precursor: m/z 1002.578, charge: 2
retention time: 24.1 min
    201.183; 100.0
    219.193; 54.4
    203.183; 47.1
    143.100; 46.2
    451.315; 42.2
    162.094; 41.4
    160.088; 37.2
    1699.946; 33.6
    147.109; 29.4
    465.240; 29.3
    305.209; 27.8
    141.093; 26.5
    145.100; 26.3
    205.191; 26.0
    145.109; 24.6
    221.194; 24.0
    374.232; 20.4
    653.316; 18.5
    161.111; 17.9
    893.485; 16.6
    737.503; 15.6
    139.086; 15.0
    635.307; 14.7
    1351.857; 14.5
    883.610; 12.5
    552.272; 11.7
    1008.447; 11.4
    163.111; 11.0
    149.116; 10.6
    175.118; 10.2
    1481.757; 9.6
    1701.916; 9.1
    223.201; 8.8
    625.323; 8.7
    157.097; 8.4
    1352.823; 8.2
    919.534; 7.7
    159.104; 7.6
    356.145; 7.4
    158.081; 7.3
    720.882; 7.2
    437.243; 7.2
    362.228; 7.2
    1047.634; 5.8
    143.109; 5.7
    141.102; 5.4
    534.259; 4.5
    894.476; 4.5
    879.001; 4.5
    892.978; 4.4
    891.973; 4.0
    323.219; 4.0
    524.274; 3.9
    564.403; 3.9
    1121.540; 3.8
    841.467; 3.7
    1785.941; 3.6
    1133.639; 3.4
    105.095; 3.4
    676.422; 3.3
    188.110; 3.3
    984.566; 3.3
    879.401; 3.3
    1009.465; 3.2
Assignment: [+304.2054]-C[+57.0215]STPEEIK[+304.2054]K[+304.2054] (confidence 99%)
PTMs: an iTRAQ 8-plex tag on the N-terminus, carbamidomethylation on C1, an iTRAQ 8-plex tag on K8 and an iTRAQ 8-plex tag on K9
Formula: C66[13C]21H150N21[15N]3O26S
Matched intensity: 22%
Bond coverage: 7 of 8
Taxon: Homo sapiens
Stretches of unproven order: P4-E5
Interpreted peaks:
    201.183; 100.0 "unknown"
    219.193; 54.4 "unknown"
    203.183; 47.1 "unknown"
    143.100; 46.2 "unknown"
    451.315; 42.2 "y_1"
    162.094; 41.4 "unknown"
    160.088; 37.2 "unknown"
    1699.946; 33.6 "unknown"
    147.109; 29.4 "unknown"
    465.240; 29.3 "b_1"
    305.209; 27.8 "whole tag"
    141.093; 26.5 "unknown"
    145.100; 26.3 "unknown"
    205.191; 26.0 "unknown"
    145.109; 24.6 "unknown"
    221.194; 24.0 "unknown"
    374.232; 20.4 "unknown"
    653.316; 18.5 "b_3"
    161.111; 17.9 "unknown"
    893.485; 16.6 "unknown"
    737.503; 15.6 "unknown"
    139.086; 15.0 "unknown"
    635.307; 14.7 "b_3-H2O"
    1351.857; 14.5 "y_6"
    883.610; 12.5 "y_2"
    552.272; 11.7 "b_2"
    1008.447; 11.4 "b_6"
    163.111; 11.0 "unknown"
    149.116; 10.6 "unknown"
    175.118; 10.2 "unknown"
    1481.757; 9.6 "unknown"
    1701.916; 9.1 "unknown"
    223.201; 8.8 "unknown"
    625.323; 8.7 "a_3"
    157.097; 8.4 "unknown"
    1352.823; 8.2 "unknown"
    919.534; 7.7 "unknown"
    159.104; 7.6 "unknown"
    356.145; 7.4 "unknown"
    158.081; 7.3 "unknown"
    720.882; 7.2 "unknown"
    437.243; 7.2 "a_1"
    362.228; 7.2 "unknown"
    1047.634; 5.8 "unknown"
    143.109; 5.7 "unknown"
    141.102; 5.4 "unknown"
    534.259; 4.5 "b_2-H2O"
    894.476; 4.5 "unknown"
    879.001; 4.5 "unknown"
    892.978; 4.4 "unknown"
    891.973; 4.0 "unknown"
    323.219; 4.0 "unknown"
    524.274; 3.9 "a_2"
    564.403; 3.9 "unknown"
    1121.540; 3.8 "b_7"
    841.467; 3.7 "unknown"
    1785.941; 3.6 "unknown"
    1133.639; 3.4 "unknown"
    105.095; 3.4 "unknown"
    676.422; 3.3 "y_6²⁺"
    188.110; 3.3 "unknown"
    984.566; 3.3 "unknown"
    879.401; 3.3 "b_5"
    1009.465; 3.2 "unknown"

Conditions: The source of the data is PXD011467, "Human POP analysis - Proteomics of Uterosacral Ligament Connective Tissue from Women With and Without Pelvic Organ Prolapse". The sample originates from Homo sapiens. Sample details: material: uterosacral ligament connective tissue. Digested with trypsin. The experiment used Q Exactive as its mass spectrometer.